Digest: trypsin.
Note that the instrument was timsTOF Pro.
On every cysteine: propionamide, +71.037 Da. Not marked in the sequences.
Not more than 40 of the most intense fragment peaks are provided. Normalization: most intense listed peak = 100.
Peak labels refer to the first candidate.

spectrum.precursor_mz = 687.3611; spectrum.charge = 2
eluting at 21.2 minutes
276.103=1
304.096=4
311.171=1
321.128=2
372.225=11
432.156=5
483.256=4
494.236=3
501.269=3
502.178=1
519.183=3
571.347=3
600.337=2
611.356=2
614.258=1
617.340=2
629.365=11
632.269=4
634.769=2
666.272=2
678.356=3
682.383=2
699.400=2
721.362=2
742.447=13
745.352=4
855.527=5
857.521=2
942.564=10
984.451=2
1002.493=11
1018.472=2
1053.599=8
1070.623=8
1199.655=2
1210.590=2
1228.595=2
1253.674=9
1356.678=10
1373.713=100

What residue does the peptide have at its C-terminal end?
Lysine (K)

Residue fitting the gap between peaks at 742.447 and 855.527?
They sit 113.080 apart, and that matches leucine or isoleucine (L/I) (residue mass 113.084).

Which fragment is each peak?
- 276.10: a2
- 304.10: b2
- 372.23: y3
- 432.16: b3
- 483.26: y4-H2O
- 501.27: y4
- 519.18: b4
- 600.34: y10²⁺
- 611.36: y5-H2O
- 614.26: b5-H2O
- 629.37: y5
- 632.27: b5
- 678.36: precursor-H2O²⁺
- 742.45: y6
- 745.35: b6
- 855.53: y7
- 942.56: y8
- 1002.49: b8
- 1053.60: y9-NH3
- 1070.62: y9
- 1199.66: y10
- 1210.59: b10-NH3
- 1373.71: precursor

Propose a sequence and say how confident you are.
- CEQSLLKEPQK: firm

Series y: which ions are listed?
y3, y4, y5, y6, y7, y8, y9 and y10.

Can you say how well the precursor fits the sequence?
The mass error is +4.1 ppm, as the calculated m/z is 687.3583.